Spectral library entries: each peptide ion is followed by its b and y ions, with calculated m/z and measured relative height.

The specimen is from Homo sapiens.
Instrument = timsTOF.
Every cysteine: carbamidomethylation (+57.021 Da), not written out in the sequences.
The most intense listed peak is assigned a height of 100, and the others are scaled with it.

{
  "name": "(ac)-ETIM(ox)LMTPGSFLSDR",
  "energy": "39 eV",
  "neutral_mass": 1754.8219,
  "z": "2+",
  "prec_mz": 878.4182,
  "peakList": [[490.2620, 24, "y4"], [646.3116, 35, "b5"], [724.3624, 20, "y6"], [777.3521, 9, "b6"], [878.3998, 8, "b7"], [878.4366, 100, "y8"], [979.4843, 9, "y9"], [1110.5248, 12, "y10"], [1266.5745, 9, "b11"]]
}

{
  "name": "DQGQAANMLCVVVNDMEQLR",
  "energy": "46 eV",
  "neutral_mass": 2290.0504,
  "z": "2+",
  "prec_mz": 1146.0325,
  "peakList": [[416.2616, 77, "y3"], [500.2100, 76, "b5"], [791.3716, 45, "y6"], [816.3305, 61, "b8"], [905.4146, 23, "y7"], [929.4146, 16, "b9"], [1004.4830, 23, "y8"], [1188.5135, 52, "b11"], [1202.6198, 40, "y10"], [1287.5820, 48, "b12"], [1362.6504, 17, "y11"], [1386.6504, 100, "b13"], [1475.7345, 46, "y12"], [1615.7203, 18, "b15"]]
}

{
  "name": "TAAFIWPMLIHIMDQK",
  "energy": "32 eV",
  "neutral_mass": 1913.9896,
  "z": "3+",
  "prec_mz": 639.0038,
  "peakList": [[244.1292, 21, "b3"], [390.1983, 54, "y3"], [391.1976, 38, "b4"], [504.2816, 54, "b5"], [564.7988, 27, "y9++"], [613.3252, 100, "y10++"], [634.3229, 14, "y5"], [641.3443, 17, "b11++"], [690.3610, 36, "b6"], [706.3649, 17, "y11++"], [762.9069, 39, "y12++"], [771.3818, 42, "y6"], [787.4138, 32, "b7"], [871.9597, 31, "y14++"], [884.4658, 35, "y7"], [997.5499, 22, "y8"], [1031.5383, 11, "b9"], [1128.5905, 18, "y9"], [1225.6432, 27, "y10"]]
}